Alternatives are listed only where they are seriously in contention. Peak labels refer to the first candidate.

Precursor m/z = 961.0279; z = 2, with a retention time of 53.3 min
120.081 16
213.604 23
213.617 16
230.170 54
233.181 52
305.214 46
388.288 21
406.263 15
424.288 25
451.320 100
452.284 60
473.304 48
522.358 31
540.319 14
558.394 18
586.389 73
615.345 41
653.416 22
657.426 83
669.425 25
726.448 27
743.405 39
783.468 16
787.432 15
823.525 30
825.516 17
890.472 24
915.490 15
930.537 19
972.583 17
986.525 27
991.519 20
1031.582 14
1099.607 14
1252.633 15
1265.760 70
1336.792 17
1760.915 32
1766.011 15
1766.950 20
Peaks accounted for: 451.320 (y1) | 522.358 (y2) | 669.425 (y3) | 783.468 (y4) | 930.537 (y5) | 1031.582 (y6) | 452.284 (b1) | 615.345 (b2) | 743.405 (b3) | 890.472 (b4) | 991.519 (b5) | 1252.633 (b7) | 424.288 (a1) | 120.081 (immonium F) | 305.214 (intact tag)
Top candidate: [+304.2071]-FYQFTFNFAK[+304.2071] (very strong, 99%)
Mods: a TMTpro tag on the N-terminus and a TMTpro tag on K10
Formula: C83[13C]14H135N15[15N]4O21
Theoretical neutral mass: 1920.0431 Da
Share of listed intensity explained: 39%
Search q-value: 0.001
From protein: DCN1-like protein 1 (DCUN1D1, Q96GG9)
Taxon: Homo sapiens
Precursor neutral mass: 1920.041 Da

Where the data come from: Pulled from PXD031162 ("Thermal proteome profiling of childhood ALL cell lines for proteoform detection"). Origin (species): Homo sapiens. Sample details: material: cells; health: childhood B cell precursor acute lymphoblastic leukemia; extract: soluble protein after heat treatment; fraction: 56. The digesting enzyme was trypsin. Precursors were fragmented using HCD; instrument: Q Exactive HF.